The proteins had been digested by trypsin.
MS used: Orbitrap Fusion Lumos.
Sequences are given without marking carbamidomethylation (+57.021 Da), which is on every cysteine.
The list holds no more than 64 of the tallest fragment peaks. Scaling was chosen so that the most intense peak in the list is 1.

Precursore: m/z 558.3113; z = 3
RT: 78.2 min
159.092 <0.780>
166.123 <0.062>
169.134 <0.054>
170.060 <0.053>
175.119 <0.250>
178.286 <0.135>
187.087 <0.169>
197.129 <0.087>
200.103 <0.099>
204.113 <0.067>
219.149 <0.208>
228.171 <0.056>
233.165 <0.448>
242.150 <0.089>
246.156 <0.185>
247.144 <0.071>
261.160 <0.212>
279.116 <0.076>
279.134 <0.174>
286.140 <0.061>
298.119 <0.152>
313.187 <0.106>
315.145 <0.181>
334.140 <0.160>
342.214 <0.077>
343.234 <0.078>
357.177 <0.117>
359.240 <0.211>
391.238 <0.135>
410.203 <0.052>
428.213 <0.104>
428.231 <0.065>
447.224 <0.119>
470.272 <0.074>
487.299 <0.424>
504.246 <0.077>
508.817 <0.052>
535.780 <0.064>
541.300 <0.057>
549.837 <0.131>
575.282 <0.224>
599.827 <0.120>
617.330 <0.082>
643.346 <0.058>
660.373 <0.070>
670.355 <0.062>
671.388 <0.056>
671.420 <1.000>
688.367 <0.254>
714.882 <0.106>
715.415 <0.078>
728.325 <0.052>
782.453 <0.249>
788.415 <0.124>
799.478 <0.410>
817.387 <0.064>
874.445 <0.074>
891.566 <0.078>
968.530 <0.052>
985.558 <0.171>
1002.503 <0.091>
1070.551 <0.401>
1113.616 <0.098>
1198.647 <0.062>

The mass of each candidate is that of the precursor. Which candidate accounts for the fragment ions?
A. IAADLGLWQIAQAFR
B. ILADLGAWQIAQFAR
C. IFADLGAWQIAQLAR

Candidate C.

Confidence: confident, 99%
Peak labels: 159.092 [imm. W]; 175.119 [y1]; 200.103 [internal-AQ]; 233.165 [a2]; 242.150 [internal-QI]; 246.156 [y2]; 261.160 [b2]; 286.140 [internal-DLG]; 313.187 [internal-QIA]; 315.145 [internal-WQ]; 334.140 [internal-FAD]; 342.214 [y3-17]; 357.177 [internal-ADLG]; 359.240 [y3]; 428.231 [internal-WQI]; 447.224 [b4]; 470.272 [y4-17]; 487.299 [y4]; 617.330 [b6]; 660.373 [a7]; 670.355 [b7-18]; 671.420 [y6]; 688.367 [b7]; 782.453 [y7-17]; 799.478 [y7]; 874.445 [b8]; 968.530 [y8-17]; 985.558 [y8]; 1002.503 [b9]; 1113.616 [y10]